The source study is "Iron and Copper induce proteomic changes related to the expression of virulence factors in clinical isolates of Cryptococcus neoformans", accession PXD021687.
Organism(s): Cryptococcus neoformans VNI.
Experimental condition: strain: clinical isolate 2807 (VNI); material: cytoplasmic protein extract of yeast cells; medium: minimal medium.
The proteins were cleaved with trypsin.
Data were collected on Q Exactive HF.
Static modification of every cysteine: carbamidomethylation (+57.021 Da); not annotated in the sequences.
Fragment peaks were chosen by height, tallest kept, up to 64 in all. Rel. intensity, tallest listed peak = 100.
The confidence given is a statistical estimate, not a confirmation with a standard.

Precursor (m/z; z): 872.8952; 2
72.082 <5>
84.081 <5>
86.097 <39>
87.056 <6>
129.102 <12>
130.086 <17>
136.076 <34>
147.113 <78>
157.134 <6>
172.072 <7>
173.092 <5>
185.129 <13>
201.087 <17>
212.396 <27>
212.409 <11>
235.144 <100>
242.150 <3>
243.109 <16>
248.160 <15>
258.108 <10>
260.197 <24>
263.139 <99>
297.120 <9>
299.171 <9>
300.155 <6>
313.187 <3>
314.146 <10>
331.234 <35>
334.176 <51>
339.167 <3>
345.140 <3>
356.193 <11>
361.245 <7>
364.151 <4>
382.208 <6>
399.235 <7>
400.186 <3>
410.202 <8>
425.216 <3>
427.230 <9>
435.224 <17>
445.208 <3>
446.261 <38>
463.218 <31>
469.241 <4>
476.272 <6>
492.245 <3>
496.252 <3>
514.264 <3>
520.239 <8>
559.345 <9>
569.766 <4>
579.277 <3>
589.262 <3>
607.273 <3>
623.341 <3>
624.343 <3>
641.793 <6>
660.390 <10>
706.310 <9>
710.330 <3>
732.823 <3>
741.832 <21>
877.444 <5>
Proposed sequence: YVAEGSNM[+15.9949]GCTLDAIK 99%
Monoisotopic mass: 1743.7808 Da; Error: -2.8 ppm; Intensity explained: 77%; Bonds covered: 12 of 15; Species: Cryptococcus neoformans; Neutral mass: 1743.776 Da; Order not fixed by the main ion series: Y1-V2, N7-M8, G9-C10
Peak assignments: 235.14: a_2, 263.14: b_2, 147.11: y_1, 334.18: b_3, 86.10: imm(L/I), 446.26: y_4, 331.23: y_3, 136.08: imm(Y), 463.22: b_4, 260.20: y_2, 741.83: y_14(2+), 201.09: int(AE), 435.22: a_4, 130.09: y_1-NH3, 129.10: y_1-H2O, 660.39: y_6, 258.11: int(AEG), 706.31: y_13(2+), 559.35: y_5, 520.24: b_5, 641.79: y_12(2+), 300.16: int(VAE), 87.06: imm(N), 877.44: y_8, 84.08: imm(K-NH3), 173.09: int(AE-CO), 72.08: imm(V), 569.77: y_10(2+), 732.82: y_14-H2O(2+), 345.14: int(AEGS), 492.25: a_5, 579.28: a_6, 607.27: b_6, 445.21: b_4-H2O, 589.26: b_6-H2O
Apparently also in the isolation window: IANGASGSSGSTEFDLTK/2 at m/z 871.41, with 185.13: b_2, 248.16: y_2, 299.17: b_3, 356.19: b_4, 361.25: y_3, 427.23: b_5, 476.27: y_4, 514.26: b_6, 623.34: y_5